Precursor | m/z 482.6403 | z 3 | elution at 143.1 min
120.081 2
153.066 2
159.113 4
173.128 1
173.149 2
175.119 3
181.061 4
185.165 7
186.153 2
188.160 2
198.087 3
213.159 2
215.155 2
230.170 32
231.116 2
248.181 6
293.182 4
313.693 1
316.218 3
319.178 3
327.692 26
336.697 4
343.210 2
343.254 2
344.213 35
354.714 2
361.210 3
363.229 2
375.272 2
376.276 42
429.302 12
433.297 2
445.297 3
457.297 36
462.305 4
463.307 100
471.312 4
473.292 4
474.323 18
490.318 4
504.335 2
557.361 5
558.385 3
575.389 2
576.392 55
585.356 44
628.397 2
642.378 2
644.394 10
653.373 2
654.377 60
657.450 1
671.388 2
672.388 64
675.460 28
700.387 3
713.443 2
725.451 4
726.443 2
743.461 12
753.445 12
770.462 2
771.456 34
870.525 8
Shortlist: {"[+229.1629]-NLQSVVLSK[+229.1629]": "99%"}
PTMs: a TMT 6/10/11-plex tag on the N-terminus and a TMT 6/10/11-plex tag on K9
Mass error: -2.0 ppm
Explained intensity: 81%
Bonds covered: 8 of 8
Residues the ladder does not order: none
Marked peaks: 376.276 y1; 463.307 y2; 576.392 y3; 675.460 y4; 344.213 b1; 457.297 b2; 585.356 b3; 672.388 b4; 771.456 b5; 870.525 b6; 445.297 y2-18; 558.385 y3-18; 657.450 y4-18; 654.377 b4-18; 753.445 b5-18; 316.218 a1; 429.302 a2; 557.361 a3; 644.394 a4; 743.461 a5; 185.165 internal-VL-28; 213.159 internal-VL; 230.170 intact tag

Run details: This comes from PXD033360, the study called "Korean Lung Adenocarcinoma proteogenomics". This sample is of Homo sapiens origin. Recorded for this sample: material: lung tissue; clinical group: never-smoker lung adenocarcinoma without EGFR or ALK alteration; extract: tryptic peptides, high-pH reversed-phase fraction, global proteome; fraction: 21. enzyme=trypsin. Mass spectrometer: Q Exactive. Fragmentation method: HCD.